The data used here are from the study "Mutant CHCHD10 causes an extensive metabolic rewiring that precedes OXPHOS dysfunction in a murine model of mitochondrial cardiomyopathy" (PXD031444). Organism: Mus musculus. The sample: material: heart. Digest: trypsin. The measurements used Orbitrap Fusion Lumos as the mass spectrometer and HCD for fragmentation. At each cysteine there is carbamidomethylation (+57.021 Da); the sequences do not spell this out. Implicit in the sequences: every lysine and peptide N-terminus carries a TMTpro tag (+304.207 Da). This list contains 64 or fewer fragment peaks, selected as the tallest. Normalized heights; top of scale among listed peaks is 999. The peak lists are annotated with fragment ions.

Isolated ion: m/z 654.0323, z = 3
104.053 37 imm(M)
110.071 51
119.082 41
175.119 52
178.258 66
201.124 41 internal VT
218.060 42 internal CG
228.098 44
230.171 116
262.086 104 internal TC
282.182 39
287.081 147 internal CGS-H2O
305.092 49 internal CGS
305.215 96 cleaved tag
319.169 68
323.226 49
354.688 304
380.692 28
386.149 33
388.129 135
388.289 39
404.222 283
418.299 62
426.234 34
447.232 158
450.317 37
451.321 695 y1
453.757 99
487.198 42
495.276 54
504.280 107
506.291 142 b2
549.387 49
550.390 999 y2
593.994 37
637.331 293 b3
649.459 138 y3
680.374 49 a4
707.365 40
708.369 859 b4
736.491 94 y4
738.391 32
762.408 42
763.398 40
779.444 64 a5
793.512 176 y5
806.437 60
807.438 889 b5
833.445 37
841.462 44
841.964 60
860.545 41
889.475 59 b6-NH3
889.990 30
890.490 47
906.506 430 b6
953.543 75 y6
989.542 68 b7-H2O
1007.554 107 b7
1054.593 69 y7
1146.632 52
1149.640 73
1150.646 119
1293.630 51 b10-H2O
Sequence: SNMAVVTCGSVVK (99%)
Error: -1.4 ppm
Bonds covered: 11 of 12
Protein: Stromal cell-derived factor 2 (Sdf2, Q9DCT5)
Location: 19-31
Measured neutral mass: 1959.075 Da
Peptide ends: one end was not made by the enzyme
Stretches of unproven order: S1-N2